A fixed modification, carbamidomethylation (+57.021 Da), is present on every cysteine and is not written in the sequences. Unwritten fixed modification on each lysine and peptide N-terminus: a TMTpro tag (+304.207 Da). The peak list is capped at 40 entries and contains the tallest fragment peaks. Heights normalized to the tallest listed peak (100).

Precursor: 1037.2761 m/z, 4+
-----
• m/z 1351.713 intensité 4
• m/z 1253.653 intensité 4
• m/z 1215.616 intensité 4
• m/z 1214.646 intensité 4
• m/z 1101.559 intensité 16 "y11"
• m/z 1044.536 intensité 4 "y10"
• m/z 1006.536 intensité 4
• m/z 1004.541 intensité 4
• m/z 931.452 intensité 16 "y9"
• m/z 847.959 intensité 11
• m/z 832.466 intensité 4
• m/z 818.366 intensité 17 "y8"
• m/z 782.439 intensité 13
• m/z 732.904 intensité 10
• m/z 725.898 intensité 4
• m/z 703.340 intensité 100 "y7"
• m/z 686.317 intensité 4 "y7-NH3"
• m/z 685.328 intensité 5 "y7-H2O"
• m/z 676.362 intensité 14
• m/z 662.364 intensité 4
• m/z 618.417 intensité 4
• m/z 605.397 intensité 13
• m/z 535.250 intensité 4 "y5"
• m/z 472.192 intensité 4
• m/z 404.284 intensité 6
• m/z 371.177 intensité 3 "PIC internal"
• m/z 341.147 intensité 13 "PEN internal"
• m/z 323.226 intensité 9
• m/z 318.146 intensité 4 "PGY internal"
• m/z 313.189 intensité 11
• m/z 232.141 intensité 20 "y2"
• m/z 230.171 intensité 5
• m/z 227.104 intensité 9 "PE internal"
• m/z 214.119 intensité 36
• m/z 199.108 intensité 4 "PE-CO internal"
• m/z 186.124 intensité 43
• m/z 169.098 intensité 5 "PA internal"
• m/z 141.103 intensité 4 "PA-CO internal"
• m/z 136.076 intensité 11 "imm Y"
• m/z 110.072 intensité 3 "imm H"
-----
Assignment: NVVPICQPSAGVHIVMPGYYSPENMGLLDPATSDGR (0.60)

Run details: Origin (species): Mus musculus. Conditions of this sample: material: medial prefrontal cortex. Proteins were cut into peptides with trypsin. Recorded on Orbitrap Fusion Lumos.